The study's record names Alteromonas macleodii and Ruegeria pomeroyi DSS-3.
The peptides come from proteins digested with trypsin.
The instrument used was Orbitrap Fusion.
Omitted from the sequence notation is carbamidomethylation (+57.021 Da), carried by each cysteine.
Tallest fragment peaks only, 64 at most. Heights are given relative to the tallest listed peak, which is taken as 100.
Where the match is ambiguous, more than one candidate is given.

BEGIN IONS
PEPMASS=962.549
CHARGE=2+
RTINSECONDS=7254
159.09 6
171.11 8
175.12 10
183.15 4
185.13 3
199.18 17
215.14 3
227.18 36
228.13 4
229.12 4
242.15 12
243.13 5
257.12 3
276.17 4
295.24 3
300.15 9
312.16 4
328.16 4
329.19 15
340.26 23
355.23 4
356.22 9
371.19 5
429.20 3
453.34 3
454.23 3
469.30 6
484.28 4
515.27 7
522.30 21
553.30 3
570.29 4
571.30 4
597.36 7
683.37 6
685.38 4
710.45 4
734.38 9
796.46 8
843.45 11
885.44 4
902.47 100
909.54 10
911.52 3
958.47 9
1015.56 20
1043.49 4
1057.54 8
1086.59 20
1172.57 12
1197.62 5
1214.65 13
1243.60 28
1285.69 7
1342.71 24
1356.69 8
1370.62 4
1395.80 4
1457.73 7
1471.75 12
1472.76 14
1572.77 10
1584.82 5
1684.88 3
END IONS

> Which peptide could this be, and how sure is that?
LILLEGAQAIPAPDFVTR
Match probability: 99%

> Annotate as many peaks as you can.
175.12 = y_1 | 185.13 = internal AI | 199.18 = a_2 | 215.14 = internal LE-CO | 227.18 = b_2 | 243.13 = internal LE | 257.12 = internal GAQ | 276.17 = y_2 | 300.15 = internal LEG | 328.16 = internal GAQA | 340.26 = b_3 | 356.22 = internal LLE | 371.19 = internal LEGA | 453.34 = b_4 | 469.30 = internal ILLE | 522.30 = y_4 | 710.45 = b_7 | 734.38 = y_6 | 885.44 = y_8-NH3 | 902.47 = y_8 | 909.54 = b_9 | 1015.56 = y_9 | 1086.59 = y_10 | 1197.62 = y_11-NH3 | 1214.65 = y_11 | 1285.69 = y_12 | 1342.71 = y_13 | 1471.75 = y_14 | 1472.76 = y_14 isotope

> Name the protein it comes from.
CobG (SPO2864, Q5LPI4, Ruegeria pomeroyi), residues 265 to 282.

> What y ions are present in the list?
y1, y2, y4, y6, y8, y9, y10, y11, y12, y13 and y14.

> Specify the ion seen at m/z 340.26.
The ion b_3 gives the peak at m/z 340.26; it corresponds to the first 3 residues (LIL), charge 1+.